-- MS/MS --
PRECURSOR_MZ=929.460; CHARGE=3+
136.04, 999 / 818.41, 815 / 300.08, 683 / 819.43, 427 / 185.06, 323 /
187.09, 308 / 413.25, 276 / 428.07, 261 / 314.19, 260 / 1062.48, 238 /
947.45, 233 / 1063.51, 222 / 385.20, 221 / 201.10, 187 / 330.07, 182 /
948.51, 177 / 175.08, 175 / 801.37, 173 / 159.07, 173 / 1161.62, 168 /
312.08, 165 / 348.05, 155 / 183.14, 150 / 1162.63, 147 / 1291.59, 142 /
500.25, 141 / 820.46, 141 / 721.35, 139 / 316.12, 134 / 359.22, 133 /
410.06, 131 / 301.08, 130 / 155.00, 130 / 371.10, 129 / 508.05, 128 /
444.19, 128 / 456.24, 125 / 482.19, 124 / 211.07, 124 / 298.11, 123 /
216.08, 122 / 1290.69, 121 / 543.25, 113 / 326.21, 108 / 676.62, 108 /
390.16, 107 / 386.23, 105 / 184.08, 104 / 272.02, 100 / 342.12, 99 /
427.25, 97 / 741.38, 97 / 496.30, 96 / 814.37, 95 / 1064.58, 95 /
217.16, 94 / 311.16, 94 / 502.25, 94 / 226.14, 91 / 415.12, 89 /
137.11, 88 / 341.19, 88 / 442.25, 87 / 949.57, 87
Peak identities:
y_1: 175.08
y_3: 359.22
y_4: 496.30
y_6: 721.35
y_7: 818.41
y_8: 947.45
y_9: 1062.48
y_10: 1161.62
y_11: 1290.69
b_2: 185.06
b_3: 300.08
b_4: 413.25
b_5: 500.25
b_7: 814.37
y_3-H2O: 341.19
y_7-NH3: 801.37
b_5-H2O: 482.19
a_3: 272.02
a_4: 385.20
immonium W: 159.07
y_7 isotope: 819.43
y_8 isotope: 948.51
y_10 isotope: 1162.63
Leading candidate: [Acetyl]-AADISQWAGPLCLQEVDEPPQHALR
Confidence: near certain, 99%
Calculated mass: 2785.3494 Da; Matched intensity: 45%; Protein: Phosphatidylethanolamine-binding protein 1 (Pebp1, P70296); Taxon: Mus musculus; Order not fixed by the main ion series: A1-A2, Q6-W7, A8-Q14, P20-Q21, A23-L24

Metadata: Organism(s): Mus musculus. The measurements were made on Orbitrap Fusion Lumos. Low-resolution MS/MS; allow 0.5 m/z on fragment masses.